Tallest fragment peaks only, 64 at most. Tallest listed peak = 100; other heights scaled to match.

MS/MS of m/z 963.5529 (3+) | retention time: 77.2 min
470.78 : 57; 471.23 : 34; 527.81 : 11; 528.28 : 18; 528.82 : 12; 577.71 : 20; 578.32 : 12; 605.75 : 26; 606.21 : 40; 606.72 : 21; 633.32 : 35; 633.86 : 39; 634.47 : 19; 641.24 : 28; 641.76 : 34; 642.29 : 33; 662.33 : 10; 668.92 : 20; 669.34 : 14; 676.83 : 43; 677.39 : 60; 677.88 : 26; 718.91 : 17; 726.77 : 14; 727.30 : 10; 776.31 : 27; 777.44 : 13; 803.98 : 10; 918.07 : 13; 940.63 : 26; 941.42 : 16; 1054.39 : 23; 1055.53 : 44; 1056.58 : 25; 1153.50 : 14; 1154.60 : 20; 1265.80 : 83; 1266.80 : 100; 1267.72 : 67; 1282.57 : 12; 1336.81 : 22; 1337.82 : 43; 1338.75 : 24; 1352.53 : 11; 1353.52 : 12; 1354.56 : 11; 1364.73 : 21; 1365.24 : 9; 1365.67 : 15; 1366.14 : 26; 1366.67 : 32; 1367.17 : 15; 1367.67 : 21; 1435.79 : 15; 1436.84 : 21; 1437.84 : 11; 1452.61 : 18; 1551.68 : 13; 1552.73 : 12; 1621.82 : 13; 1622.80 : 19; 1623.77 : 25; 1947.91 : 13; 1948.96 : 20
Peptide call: no confident match

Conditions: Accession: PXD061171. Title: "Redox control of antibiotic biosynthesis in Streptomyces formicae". The sample under study is from Streptomyces formicae. The proteins were cleaved with trypsin. These are CID spectra acquired on Orbitrap Eclipse. MS2 resolution: low (0.5 m/z tolerance).